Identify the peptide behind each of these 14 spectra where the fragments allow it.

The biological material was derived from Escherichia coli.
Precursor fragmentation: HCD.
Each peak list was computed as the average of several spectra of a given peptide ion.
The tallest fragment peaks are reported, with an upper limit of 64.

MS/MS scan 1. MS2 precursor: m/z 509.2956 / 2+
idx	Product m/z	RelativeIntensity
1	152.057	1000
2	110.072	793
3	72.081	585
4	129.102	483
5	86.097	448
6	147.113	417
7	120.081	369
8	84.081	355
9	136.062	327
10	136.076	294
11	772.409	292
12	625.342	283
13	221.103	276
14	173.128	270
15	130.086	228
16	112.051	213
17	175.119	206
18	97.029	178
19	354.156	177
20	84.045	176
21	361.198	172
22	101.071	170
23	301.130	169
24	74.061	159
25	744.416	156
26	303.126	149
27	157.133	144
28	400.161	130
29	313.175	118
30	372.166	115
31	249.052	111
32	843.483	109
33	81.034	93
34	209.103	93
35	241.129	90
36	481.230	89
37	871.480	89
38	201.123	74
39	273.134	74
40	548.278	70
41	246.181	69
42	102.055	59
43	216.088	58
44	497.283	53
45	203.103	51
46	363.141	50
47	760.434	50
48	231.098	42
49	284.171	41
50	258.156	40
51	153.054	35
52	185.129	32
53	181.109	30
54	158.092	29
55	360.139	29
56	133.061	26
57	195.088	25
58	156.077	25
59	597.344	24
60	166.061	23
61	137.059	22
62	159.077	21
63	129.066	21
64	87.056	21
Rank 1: TRPAAQFVK
How sure: 0.99
Chemical formula: C46H76N14O12; Matched intensity: 41%; Source protein: Phosphocarrier protein HPr (ptsH, P0AA04); Species: Escherichia coli; Residues whose order the peaks leave open: T1-R2, P3-A5
Annotation:
  72.081 imm. V
  129.102 y1-H2O
  147.113 y1
  120.081 imm. F
  84.081 imm. K-NH3
  772.409 b7
  625.342 b6
  130.086 y1-NH3
  84.045 imm. Q-NH3
  101.071 imm. Q
  74.061 a1
  744.416 a7
  313.175 b6^2
  843.483 a8
  241.129 b2-NH3
  871.480 b8
  246.181 y2
  497.283 b5
  760.434 y7
  258.156 b2
  597.344 a6

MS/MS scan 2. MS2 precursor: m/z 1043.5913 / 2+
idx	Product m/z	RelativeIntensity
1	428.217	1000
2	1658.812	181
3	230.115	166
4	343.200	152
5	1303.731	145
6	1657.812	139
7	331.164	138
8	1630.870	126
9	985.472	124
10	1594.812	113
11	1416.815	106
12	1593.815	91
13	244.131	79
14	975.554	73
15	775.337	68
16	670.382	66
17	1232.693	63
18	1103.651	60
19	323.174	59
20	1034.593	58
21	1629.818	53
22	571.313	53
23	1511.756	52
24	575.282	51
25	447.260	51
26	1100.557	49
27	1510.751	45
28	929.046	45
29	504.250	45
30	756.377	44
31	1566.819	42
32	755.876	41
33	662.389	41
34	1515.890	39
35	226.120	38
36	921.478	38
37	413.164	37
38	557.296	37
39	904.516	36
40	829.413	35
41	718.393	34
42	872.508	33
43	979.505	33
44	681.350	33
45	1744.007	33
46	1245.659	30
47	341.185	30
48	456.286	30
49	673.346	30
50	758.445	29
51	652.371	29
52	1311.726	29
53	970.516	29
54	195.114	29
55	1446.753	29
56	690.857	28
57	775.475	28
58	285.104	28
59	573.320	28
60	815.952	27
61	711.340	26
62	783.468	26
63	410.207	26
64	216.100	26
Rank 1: TQLIDVIAEKAELSKTQAK
How sure: 0.99
Chemical formula: C91H160N24O31; Matched intensity: 30%; Source protein: DNA-binding protein HU-alpha (hupA, P0ACF0); Species: Escherichia coli; Residues whose order the peaks leave open: T1-Q2, S14-K15, T16-K19
Annotation:
  230.115 b2
  343.200 b3
  1303.731 y12
  1416.815 y13
  975.554 y9
  670.382 b6
  1232.693 y11
  1103.651 y10
  1034.593 precursor-H2O^2
  571.313 b5
  447.260 y4
  929.046 y17^2
  662.389 y6
  1515.890 y14
  904.516 y8
  872.508 y16^2
  1744.007 y16
  456.286 b4
  758.445 y14^2
  652.371 y12^2
  1311.726 b12
  775.475 y7
  783.468 b7

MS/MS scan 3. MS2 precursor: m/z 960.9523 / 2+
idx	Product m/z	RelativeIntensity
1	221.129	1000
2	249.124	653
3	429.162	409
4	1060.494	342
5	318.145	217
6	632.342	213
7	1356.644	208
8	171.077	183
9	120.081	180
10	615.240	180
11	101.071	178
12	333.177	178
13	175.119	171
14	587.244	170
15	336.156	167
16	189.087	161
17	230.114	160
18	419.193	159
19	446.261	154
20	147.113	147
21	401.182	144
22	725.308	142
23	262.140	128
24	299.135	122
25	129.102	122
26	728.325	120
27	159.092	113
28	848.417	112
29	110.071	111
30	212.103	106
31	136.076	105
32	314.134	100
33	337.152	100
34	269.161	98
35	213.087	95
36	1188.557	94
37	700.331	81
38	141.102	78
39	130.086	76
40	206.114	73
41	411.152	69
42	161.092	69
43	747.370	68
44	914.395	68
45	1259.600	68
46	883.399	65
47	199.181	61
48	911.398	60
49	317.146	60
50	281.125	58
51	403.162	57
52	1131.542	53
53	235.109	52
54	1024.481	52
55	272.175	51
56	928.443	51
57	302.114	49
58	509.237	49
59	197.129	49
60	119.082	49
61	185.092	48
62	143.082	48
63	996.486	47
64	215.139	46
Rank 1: TFSTQPAGAPDTDWLADK
How sure: 0.99
Chemical formula: C85H125N21O30; Matched intensity: 76%; Source protein: Toxin-antitoxin biofilm protein TabA (tabA, P0AF96); Species: Escherichia coli; Residues whose order the peaks leave open: T1-F2, T4-Q5, P10-D11
Annotation:
  221.129 a2
  249.124 b2
  429.162 internal-PDTD
  1060.494 y9
  318.145 b3-H2O
  632.342 y5
  1356.644 y13
  171.077 internal-ST-H2O
  120.081 imm. F
  615.240 internal-PDTDW
  101.071 imm. Q
  333.177 y3
  336.156 b3
  189.087 internal-ST
  230.114 internal-TQ
  419.193 b4-H2O
  446.261 y4
  147.113 y1
  262.140 y2
  299.135 internal-STQ-H2O
  129.102 y1-H2O
  728.325 internal-PDTDWL
  159.092 imm. W
  848.417 y7
  212.103 internal-TQ-H2O
  314.134 internal-PDT
  213.087 internal-PD
  1188.557 y11
  130.086 y1-NH3
  161.092 internal-ST-CO
  747.370 y6
  1259.600 y12
  317.146 internal-STQ
  403.162 internal-TDW
  1131.542 y10
  235.109 internal-FS
  302.114 internal-DW
  509.237 internal-PAGAPD
  185.092 internal-PD-CO

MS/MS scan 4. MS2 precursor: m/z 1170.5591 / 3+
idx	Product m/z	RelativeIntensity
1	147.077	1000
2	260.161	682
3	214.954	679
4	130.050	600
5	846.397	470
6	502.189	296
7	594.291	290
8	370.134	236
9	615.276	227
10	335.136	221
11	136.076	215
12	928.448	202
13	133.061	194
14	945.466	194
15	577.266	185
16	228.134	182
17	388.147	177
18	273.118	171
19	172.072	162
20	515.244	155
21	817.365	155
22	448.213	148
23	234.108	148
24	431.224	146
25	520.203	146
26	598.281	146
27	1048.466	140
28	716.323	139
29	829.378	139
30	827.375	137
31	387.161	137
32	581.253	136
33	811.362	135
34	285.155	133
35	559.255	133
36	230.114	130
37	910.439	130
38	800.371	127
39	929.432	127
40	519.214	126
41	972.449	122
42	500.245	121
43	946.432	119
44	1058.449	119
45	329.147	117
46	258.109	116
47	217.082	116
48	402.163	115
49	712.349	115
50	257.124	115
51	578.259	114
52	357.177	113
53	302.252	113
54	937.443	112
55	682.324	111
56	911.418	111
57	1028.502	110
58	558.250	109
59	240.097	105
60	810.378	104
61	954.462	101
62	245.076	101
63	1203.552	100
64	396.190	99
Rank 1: TSSATQGNVVTQLSNQQQSISGVNLDEEYGNLQ
How sure: 0.60
Annotation:
  147.077 y1
  260.161 y2
  130.050 y1-NH3
  846.397 b9
  594.291 y5
  615.276 b7-H2O
  335.136 internal-YGN
  136.076 imm. Y
  928.448 b10-NH3
  945.466 b10
  577.266 y5-NH3
  228.134 internal-NL
  172.072 internal-GN
  448.213 internal-YGNL
  431.224 y4
  829.378 b9-NH3
  285.155 internal-GNL
  230.114 internal-TQ
  329.147 b4-H2O
  258.109 b3-H2O
  217.082 internal-DE-CO
  257.124 internal-QQ
  578.259 y5-NH3 iso1
  357.177 y3-NH3
  1028.502 b11-H2O
  558.250 b6-H2O
  245.076 internal-DE

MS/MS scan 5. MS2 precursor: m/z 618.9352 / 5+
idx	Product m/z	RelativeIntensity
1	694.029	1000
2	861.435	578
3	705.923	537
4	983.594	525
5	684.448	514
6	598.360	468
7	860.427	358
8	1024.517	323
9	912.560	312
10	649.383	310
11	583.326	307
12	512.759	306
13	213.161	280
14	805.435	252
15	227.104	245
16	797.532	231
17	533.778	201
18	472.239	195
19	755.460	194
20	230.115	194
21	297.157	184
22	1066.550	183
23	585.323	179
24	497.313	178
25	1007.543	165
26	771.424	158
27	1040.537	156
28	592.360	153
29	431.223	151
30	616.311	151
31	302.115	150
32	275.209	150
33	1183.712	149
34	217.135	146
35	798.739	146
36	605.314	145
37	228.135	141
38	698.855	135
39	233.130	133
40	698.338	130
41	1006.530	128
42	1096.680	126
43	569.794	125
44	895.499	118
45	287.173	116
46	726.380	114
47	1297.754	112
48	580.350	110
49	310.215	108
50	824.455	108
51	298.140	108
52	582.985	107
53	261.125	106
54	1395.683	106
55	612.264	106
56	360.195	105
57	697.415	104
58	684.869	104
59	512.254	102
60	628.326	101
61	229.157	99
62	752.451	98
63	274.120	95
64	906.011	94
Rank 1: TGKPITPEAENAADWVLNSLADLPQAIKK
How sure: 0.99
Chemical formula: C138H224N36O44; Matched intensity: 50%; Source protein: D-glycero-beta-D-manno-heptose-1,7-bisphosphate 7-phosphatase (gmhB, P63228); Species: Escherichia coli; Residues whose order the peaks leave open: T1-K3, P4-I5, P7-E8, E10-N11, P24-I27
Annotation:
  705.923 y13^2
  983.594 y9
  684.448 y6
  598.360 b6
  912.560 y8
  649.383 y12^2
  213.161 internal-VL
  227.104 internal-PE
  797.532 y7
  755.460 y14^2
  297.157 internal-PQA
  497.313 b5
  592.360 y11^2
  302.115 internal-DW
  275.209 y2
  1183.712 y11
  605.314 b12^2
  228.135 internal-LN
  698.338 b14^2
  1006.530 b10-H2O
  1096.680 y10
  569.794 b11^2
  895.499 b9
  287.173 b3
  1297.754 y12
  580.350 b6-H2O
  824.455 b8
  298.140 internal-PEA
  1395.683 b14
  612.264 internal-PEAENA
  697.415 y13-NH3^2
  274.120 internal-DW-CO
  906.011 y16^2

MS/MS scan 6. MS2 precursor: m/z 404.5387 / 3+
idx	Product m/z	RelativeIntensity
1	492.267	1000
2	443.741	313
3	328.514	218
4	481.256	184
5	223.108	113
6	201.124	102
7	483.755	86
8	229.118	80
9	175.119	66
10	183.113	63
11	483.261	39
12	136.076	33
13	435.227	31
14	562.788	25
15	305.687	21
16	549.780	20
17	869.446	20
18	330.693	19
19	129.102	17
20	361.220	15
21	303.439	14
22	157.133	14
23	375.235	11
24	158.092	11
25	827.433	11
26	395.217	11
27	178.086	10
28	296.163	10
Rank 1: SYSERLDSVR
How sure: 0.90
Chemical formula: C50H82N16O19; Matched intensity: 17%; Source protein: Uncharacterized protein YaiW (yaiW, P77562); Species: Escherichia coli; Residues whose order the peaks leave open: S3-D7, S8-V9
Annotation:
  481.256 y8^2
  223.108 a2
  175.119 y1
  136.076 imm. Y
  562.788 y9^2
  361.220 y3
  158.092 y1-NH3

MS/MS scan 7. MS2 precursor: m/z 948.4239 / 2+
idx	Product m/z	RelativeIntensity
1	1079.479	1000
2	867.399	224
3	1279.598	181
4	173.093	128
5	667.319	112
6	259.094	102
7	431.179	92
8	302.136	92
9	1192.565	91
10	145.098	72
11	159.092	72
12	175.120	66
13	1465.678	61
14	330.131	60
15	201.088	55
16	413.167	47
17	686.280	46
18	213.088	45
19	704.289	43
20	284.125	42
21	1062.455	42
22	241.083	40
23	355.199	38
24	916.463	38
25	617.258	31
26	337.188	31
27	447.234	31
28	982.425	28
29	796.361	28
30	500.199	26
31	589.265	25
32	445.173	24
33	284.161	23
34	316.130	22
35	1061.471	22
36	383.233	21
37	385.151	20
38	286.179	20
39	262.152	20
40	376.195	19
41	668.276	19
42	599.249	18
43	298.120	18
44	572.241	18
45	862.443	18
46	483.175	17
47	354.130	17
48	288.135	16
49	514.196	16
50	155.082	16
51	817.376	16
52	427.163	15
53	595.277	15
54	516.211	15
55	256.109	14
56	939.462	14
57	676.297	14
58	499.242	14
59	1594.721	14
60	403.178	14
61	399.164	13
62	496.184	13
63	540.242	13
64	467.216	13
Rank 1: TAEEWSIPDAEGYANSR
How sure: 0.99
Chemical formula: C81H118N22O31; Matched intensity: 88%; Residues whose order the peaks leave open: T1-A2, G12-Y13
Annotation:
  1079.479 y10
  867.399 y8
  1279.598 y12
  173.093 b2
  667.319 y6
  259.094 internal-EE
  431.179 b4
  302.136 b3
  1192.565 y11
  145.098 a2
  159.092 imm. W
  175.120 y1
  1465.678 y13
  330.131 internal-AEE
  201.088 internal-AE
  413.167 b4-H2O
  686.280 b6-H2O
  213.088 internal-PD
  704.289 b6
  284.125 b3-H2O
  1062.455 y10-NH3
  241.083 internal-EE-H2O
  617.258 b5
  447.234 y4
  982.425 y9
  796.361 y7
  589.265 a5
  445.173 internal-EEW
  316.130 internal-EW
  1061.471 y10-H2O
  262.152 y2
  376.195 y3
  599.249 b5-H2O
  298.120 internal-EW-H2O
  288.135 internal-EW-CO
  155.082 b2-H2O
  817.376 b7
  427.163 internal-EEW-H2O
  516.211 internal-AEEW
  676.297 a6
  1594.721 y14
  403.178 a4
  540.242 y10^2

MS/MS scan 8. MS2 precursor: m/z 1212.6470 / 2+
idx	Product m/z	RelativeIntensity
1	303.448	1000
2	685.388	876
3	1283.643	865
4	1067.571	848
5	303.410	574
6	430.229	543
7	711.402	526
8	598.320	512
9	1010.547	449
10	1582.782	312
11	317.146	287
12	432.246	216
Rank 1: STQLLSVIDAISEGPVEGPVDGLK
How sure: 0.90
Chemical formula: C106H178N26O38; Matched intensity: 70%; Residues whose order the peaks leave open: S1-Q3, L5-I8, D9-I11, S12-E13, P15-E17, G18-V20, D21-K24
Annotation:
  685.388 y7
  1283.643 y13
  1067.571 y11
  430.229 b4
  711.402 b7-H2O
  1010.547 y10
  1582.782 y16
  317.146 b3
  432.246 y4

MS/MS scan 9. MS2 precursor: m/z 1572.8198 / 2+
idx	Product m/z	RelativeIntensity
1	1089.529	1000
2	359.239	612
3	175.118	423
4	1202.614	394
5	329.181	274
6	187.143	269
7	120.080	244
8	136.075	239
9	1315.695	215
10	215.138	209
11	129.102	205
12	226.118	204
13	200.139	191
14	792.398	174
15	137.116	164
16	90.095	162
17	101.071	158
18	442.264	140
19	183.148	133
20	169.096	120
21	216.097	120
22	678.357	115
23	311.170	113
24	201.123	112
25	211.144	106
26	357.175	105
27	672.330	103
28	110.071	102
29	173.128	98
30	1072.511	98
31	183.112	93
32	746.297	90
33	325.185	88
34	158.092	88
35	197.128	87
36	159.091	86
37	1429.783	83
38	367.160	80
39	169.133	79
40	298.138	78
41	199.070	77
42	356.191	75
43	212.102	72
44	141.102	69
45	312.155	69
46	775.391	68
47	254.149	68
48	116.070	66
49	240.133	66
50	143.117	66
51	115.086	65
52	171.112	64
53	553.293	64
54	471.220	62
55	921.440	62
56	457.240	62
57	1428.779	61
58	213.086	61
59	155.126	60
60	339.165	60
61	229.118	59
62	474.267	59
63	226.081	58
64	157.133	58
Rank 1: TLNLQDYGIAAGNSANLIILPAENGFDALR
How sure: 0.90
Chemical formula: C139H222N38O45; Matched intensity: 57%; Source protein: Cytosine deaminase (codA, P25524); Species: Escherichia coli; Residues whose order the peaks leave open: T1-L2, Q5-L17, L20-A22, G25-F26, A28-L29
Annotation:
  359.239 y3
  175.118 y1
  1202.614 y11
  329.181 b3
  187.143 a2
  120.080 imm. F
  136.075 imm. Y
  1315.695 y12
  215.138 b2
  792.398 y7
  101.071 imm. Q
  442.264 b4
  183.148 internal-LP-CO
  169.096 internal-PA
  678.357 y6
  311.170 b3-H2O
  211.144 internal-LP
  357.175 internal-LQD
  158.092 y1-NH3
  197.128 b2-H2O
  1429.783 y13 iso1
  298.138 internal-PAE
  356.191 internal-NLQ
  141.102 internal-PA-CO
  312.155 b3-NH3
  143.117 internal-GI-CO
  171.112 internal-GI
  553.293 b5-NH3
  471.220 internal-NLQD
  921.440 y8
  457.240 y4-NH3
  1428.779 y13
  474.267 y4

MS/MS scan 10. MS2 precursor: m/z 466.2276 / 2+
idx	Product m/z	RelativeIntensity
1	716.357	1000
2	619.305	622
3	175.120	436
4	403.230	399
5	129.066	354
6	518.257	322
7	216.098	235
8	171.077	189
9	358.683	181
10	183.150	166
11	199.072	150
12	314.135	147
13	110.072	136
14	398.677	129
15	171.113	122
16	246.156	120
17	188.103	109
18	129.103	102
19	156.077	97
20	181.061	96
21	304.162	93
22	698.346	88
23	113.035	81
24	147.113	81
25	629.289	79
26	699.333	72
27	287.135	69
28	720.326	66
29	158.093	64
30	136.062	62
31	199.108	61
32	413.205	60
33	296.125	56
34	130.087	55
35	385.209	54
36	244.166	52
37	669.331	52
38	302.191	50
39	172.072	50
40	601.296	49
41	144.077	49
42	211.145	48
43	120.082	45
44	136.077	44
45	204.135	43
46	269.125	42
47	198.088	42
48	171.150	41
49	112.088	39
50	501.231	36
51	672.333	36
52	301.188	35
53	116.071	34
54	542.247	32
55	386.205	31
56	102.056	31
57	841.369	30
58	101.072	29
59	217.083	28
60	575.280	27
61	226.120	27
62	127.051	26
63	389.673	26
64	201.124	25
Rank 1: TNPTDVER
How sure: 0.99
Chemical formula: C37H62N12O16; Matched intensity: 63%; Source protein: PTS system mannose-specific EIIAB component (manX, P69797); Species: Escherichia coli; Residues whose order the peaks leave open: T1-N2
Annotation:
  716.357 y6
  619.305 y5
  175.120 y1
  403.230 y3
  518.257 y4
  216.098 b2
  358.683 y6^2
  199.072 b2-NH3
  314.135 internal-PTD
  171.113 internal-PT-CO
  188.103 a2
  304.162 y2
  698.346 y6-H2O
  699.333 y6-NH3
  287.135 y2-NH3
  158.093 y1-NH3
  199.108 internal-PT
  413.205 internal-PTDV
  296.125 b3-NH3
  601.296 y5-H2O
  198.088 b2-H2O
  112.088 imm. R-NH3
  501.231 y4-NH3
  542.247 internal-PTDVE
  386.205 y3-NH3
  102.056 imm. E
  217.083 internal-TD

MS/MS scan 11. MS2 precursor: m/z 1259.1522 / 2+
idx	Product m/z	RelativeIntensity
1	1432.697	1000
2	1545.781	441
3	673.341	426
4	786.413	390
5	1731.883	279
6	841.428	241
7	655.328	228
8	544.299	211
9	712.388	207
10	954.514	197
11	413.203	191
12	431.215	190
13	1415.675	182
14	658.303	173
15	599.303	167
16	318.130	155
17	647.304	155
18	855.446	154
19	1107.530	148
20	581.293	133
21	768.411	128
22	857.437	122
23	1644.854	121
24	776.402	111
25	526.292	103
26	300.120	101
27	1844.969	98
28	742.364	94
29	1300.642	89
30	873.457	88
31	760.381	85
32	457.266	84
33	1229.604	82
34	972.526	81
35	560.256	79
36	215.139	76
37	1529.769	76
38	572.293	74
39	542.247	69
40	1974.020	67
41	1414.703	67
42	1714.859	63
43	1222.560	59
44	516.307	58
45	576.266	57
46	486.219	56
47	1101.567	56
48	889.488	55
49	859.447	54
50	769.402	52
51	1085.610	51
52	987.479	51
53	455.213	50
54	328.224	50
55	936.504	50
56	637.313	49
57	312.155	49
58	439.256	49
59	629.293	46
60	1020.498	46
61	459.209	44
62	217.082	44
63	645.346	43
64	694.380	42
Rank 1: TDTLLEISVLPLDSYAKPDIEAN
How sure: 0.99
Chemical formula: C112H181N25O40; Matched intensity: 66%; Source protein: Outer membrane protein Slp (slp, P37194); Species: Escherichia coli; Residues whose order the peaks leave open: T1-D2, I7-S8, P11-L12, A16-K17, P18-N23
Annotation:
  1432.697 y13
  1545.781 y14
  673.341 b6
  655.328 b6-H2O
  544.299 b5
  954.514 b9-H2O
  413.203 b4-H2O
  431.215 b4
  1415.675 y13-NH3
  658.303 y6
  318.130 b3
  647.304 internal-PLDSYA
  855.446 b8-H2O
  1107.530 y10
  768.411 b7-H2O
  857.437 y8
  1644.854 y15
  526.292 b5-H2O
  300.120 b3-H2O
  1844.969 y17
  873.457 b8
  457.266 internal-TLLE
  972.526 b9
  215.139 internal-TL
  1974.020 y18
  1714.859 y16-NH3
  1222.560 y11
  516.307 a5
  576.266 internal-PLDSY
  769.402 b7-H2O iso1
  1085.610 b10
  455.213 internal-PDIE
  328.224 internal-TLL
  439.256 internal-LPLD
  1020.498 y9
  217.082 b2
  645.346 a6

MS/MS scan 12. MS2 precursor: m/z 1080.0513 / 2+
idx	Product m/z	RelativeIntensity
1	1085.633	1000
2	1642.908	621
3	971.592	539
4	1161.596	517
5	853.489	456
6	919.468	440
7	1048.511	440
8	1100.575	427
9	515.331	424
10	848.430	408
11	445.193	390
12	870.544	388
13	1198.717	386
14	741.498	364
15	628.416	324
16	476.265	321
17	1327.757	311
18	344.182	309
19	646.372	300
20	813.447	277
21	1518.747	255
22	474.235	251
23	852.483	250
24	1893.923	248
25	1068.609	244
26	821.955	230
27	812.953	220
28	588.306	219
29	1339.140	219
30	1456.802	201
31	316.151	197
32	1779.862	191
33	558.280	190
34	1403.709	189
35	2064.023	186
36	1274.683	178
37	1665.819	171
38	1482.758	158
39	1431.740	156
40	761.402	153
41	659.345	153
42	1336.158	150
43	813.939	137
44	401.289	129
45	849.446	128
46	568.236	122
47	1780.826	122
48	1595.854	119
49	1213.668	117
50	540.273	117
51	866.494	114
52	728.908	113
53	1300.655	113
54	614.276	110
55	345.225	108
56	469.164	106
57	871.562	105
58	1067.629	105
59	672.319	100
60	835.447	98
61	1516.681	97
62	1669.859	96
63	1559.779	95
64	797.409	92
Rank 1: TLAQWQSMLPNTWINIDK
How sure: 0.55
Not ruled out: TLAQWQAM(+15.99)LPNTWINIDK - 0.05
Annotation, assuming the first:
  1100.575 y9
  1431.740 y12
  1213.668 y10
  1559.779 y13
  797.409 b7-H2O

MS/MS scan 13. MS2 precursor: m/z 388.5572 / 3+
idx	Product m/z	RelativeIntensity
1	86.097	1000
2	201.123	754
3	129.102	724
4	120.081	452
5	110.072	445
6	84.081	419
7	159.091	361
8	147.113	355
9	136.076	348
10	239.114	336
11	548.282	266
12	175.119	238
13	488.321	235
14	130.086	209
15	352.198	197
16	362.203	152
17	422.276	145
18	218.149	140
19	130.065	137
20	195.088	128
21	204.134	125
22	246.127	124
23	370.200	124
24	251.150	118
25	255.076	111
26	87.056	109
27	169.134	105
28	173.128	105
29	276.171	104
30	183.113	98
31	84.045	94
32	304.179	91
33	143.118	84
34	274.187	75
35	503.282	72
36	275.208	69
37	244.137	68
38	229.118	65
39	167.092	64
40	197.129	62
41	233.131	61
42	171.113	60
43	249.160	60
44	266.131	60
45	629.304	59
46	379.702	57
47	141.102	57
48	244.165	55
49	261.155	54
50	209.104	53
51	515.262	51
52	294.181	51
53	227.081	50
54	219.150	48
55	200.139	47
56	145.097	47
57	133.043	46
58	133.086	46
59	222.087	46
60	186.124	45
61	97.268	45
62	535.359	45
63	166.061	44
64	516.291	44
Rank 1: THLYNLFKK
How sure: 0.99
Chemical formula: C56H86N14O13; Matched intensity: 49%; Source protein: CsgBAC operon transcriptional regulatory protein (csgD, P52106); Species: Escherichia coli; Residues whose order the peaks leave open: T1-H2
Annotation:
  86.097 imm. L/I
  129.102 y1-H2O
  120.081 imm. F
  110.072 imm. H
  84.081 imm. K-NH3
  147.113 y1
  136.076 imm. Y
  239.114 b2
  130.086 y1-NH3
  352.198 b3
  422.276 y3
  87.056 imm. N
  275.208 y2
  629.304 b5
  515.262 b4
  535.359 y4

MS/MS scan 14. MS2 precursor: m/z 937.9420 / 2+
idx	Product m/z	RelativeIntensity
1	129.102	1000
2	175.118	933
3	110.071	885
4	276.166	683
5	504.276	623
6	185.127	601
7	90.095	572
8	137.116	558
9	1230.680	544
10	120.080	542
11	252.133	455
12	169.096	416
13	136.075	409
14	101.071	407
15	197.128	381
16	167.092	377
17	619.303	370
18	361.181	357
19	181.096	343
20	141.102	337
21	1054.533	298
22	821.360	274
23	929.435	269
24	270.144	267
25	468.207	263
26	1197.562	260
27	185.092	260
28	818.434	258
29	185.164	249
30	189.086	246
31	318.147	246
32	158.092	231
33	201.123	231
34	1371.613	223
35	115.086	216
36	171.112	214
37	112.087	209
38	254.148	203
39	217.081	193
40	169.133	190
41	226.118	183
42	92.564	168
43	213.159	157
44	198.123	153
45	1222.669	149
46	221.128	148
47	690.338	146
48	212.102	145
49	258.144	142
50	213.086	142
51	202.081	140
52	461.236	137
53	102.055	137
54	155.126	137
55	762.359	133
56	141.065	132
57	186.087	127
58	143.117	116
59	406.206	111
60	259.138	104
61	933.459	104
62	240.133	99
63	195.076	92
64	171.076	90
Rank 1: TKDGFETYDKLTDADR
How sure: 0.90
Chemical formula: C80H123N21O31; Matched intensity: 19%; Source protein: Iron uptake system component EfeO (efeO, P0AB24); Species: Escherichia coli; Residues whose order the peaks leave open: T1-E6, T7-Y8, L11-D13, A14-D15
Annotation:
  175.118 y1
  120.080 imm. F
  136.075 imm. Y
  361.181 y3
  1197.562 y10
  818.434 y7
  158.092 y1-NH3
  112.087 imm. R-NH3
  690.338 y6
  102.055 imm. E
  933.459 y8